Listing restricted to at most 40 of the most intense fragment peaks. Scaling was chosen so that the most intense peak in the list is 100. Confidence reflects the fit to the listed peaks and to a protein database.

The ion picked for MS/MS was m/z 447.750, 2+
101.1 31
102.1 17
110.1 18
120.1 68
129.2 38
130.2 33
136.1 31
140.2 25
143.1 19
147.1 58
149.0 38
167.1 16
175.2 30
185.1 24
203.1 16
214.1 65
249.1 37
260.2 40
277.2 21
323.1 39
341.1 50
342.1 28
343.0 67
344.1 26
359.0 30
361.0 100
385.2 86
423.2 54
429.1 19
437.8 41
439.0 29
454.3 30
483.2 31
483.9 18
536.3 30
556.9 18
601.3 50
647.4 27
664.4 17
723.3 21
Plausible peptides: {"ETQIYIK": "firm, 99%"}
Chemical formula: C41H67N9O13
Theoretical neutral mass: 893.4858 Da
Share of listed intensity explained: 29%
Cleavages seen: 5 of 6
Protein: Transformation/transcription domain-associated protein (TRRAP, Q9Y4A5)
Organism: Homo sapiens
Neutral mass: 893.485 Da
Fragment annotation:
ion	m/z
y1	147.1
y3	423.2
b3-H2O	341.1
y2	260.2
y1-H2O	129.2
immonium Y	136.1
b3	359.0
y4	536.3
b4-H2O	454.3
y5-NH3	647.4
y5	664.4
a2	203.1

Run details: The sample is from Homo sapiens. Sample details: treatment: Myc-Trap pull-down (bait ONECUT2-myc); extract: Myc-Trap immunoprecipitate, in-gel tryptic digest. The digesting enzyme was trypsin. Acquired on Orbitrap Fusion Lumos. The fragment scans are low resolution (about ±0.5 m/z).